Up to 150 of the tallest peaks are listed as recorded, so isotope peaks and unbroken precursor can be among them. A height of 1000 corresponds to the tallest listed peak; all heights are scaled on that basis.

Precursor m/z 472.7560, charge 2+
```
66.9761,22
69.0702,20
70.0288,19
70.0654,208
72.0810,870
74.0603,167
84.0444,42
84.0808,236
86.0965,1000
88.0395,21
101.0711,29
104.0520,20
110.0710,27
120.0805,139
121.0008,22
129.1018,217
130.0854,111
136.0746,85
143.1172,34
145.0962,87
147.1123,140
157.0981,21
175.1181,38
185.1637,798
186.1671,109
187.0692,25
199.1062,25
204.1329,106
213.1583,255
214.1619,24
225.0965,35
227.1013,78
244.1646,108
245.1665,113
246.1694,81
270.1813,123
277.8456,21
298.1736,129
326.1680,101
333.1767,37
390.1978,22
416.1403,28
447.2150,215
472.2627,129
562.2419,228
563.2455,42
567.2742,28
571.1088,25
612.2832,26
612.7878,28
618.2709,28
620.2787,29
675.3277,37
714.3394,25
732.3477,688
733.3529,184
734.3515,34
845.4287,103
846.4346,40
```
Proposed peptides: {"VLGIDGGEGK": "99%"}
Mods: none
Elemental formula: C40H69N11O15
Calculated monoisotopic mass: 943.4975 Da
Precursor mass error: -0.0 ppm
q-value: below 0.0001
Protein: Alcohol dehydrogenase 1 (ADH1, P00330)
Observed mass: 943.497 Da
Order not shown by the fragments: none
Peak assignments: 86.0965 imm L/I; 72.0810 imm V; 185.1637 a2; 732.3477 y8; 213.1583 b2; 84.0808 imm K-NH3; 562.2419 y6; 129.1018 y1-H2O; 447.2150 y5; 733.3529 y8 isotope; 147.1123 y1; 270.1813 b3; 130.0854 y1-NH3; 186.1671 a2 isotope; 204.1329 y2; 845.4287 y9; 84.0444 imm E-H2O; 563.2455 y6 isotope; 846.4346 y9 isotope; 675.3277 y7; 333.1767 y3; 734.3515 y8 2nd isotope; 714.3394 y8-H2O; 187.0692 int GE; 214.1619 b2 isotope; 390.1978 y4; 88.0395 imm D

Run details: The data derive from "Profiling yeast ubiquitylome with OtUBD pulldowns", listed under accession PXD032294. The sample analysed here came from Saccharomyces cerevisiae. Conditions of this sample: material: whole cell lysate, affinity pulldown eluate; medium: YPD; time: mid-exponential phase. Protease for the digest: trypsin. For these measurements the instrument was Q Exactive.